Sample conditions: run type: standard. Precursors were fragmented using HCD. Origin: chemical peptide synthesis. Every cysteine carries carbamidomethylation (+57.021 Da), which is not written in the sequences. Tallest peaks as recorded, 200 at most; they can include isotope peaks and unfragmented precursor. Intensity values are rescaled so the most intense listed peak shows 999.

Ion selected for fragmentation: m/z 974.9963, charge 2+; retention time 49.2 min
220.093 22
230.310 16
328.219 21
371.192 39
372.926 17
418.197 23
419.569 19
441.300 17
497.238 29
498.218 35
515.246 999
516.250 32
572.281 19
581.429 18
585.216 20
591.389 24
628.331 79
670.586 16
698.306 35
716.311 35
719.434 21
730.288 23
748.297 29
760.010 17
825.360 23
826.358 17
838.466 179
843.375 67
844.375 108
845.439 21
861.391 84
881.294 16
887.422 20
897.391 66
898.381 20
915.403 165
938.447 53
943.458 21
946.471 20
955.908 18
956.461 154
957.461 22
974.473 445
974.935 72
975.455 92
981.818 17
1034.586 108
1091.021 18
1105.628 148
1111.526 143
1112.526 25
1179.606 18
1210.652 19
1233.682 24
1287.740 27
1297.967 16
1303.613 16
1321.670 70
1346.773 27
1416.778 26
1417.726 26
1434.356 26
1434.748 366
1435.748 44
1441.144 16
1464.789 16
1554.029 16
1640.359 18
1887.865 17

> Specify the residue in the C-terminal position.
S, serine.

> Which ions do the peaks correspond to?
- y2, 220.093
- y4, 418.197
- y5, 515.246
- y6, 628.331
- y8, 838.466
- y10, 1034.586
- y11, 1105.628
- y12, 1233.682
- y13, 1346.773
- b6, 716.311
- b7, 844.375
- b8, 915.403
- b10, 1111.526
- b12, 1321.670
- b13, 1434.748
- y5-H2O, 497.238
- y5-NH3, 498.218
- b5-H2O, 585.216
- b6-H2O, 698.306
- b8-H2O, 897.391
- b8-NH3, 898.381
- b13-NH3, 1417.726
- QEL internal, 371.192
- y5 M+1, 516.250
- b10 M+1, 1112.526
- b13 M+1, 1435.748

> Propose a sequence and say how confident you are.
EESQELQAPVPLLPPTNS
Estimated confidence: confident, 99%